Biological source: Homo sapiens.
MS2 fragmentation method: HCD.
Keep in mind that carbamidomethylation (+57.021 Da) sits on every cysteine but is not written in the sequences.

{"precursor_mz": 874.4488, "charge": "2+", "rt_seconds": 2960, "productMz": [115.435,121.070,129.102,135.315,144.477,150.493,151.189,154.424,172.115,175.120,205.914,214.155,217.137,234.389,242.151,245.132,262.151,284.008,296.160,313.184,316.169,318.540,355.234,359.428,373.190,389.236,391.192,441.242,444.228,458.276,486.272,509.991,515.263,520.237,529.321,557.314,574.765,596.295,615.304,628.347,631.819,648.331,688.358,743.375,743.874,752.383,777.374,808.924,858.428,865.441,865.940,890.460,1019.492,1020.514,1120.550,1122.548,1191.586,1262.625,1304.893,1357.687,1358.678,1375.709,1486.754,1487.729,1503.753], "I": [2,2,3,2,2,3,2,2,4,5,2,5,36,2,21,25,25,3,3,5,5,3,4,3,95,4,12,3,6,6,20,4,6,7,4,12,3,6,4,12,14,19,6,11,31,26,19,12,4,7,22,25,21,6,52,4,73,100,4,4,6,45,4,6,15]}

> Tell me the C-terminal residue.
Arginine, written R.

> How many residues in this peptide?
Residue count: 15.

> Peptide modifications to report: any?
No.

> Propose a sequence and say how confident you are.
#1 MLQIAATELEKEESR (0.99)

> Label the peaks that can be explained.
175.120 y1 | 214.155 LQ-CO internal | 217.137 a2 | 242.151 LQ internal | 245.132 b2 | 262.151 y2 | 355.234 LQI internal | 373.190 b3 | 391.192 y3 | 458.276 a4 | 486.272 b4 | 520.237 y4 | 529.321 a5 | 557.314 b5 | 596.295 y10++ | 628.347 b6 | 631.819 y11++ | 648.331 y5 | 688.358 y12++ | 743.375 y13-H2O++ | 743.874 b13++ | 752.383 y13++ | 777.374 y6 | 808.924 y14++ | 858.428 b8 | 865.441 prec-H2O++ | 865.940 prec-NH3++ | 890.460 y7 | 1019.492 y8 | 1120.550 y9 | 1191.586 y10 | 1262.625 y11 | 1357.687 b12 | 1358.678 y12-NH3 | 1375.709 y12 | 1486.754 b13 | 1503.753 y13

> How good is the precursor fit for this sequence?
m/z calculated: 874.4484. Resulting error: +0.5 ppm.

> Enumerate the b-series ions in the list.
b2, b3, b4, b5, b6, b8, b12 and b13.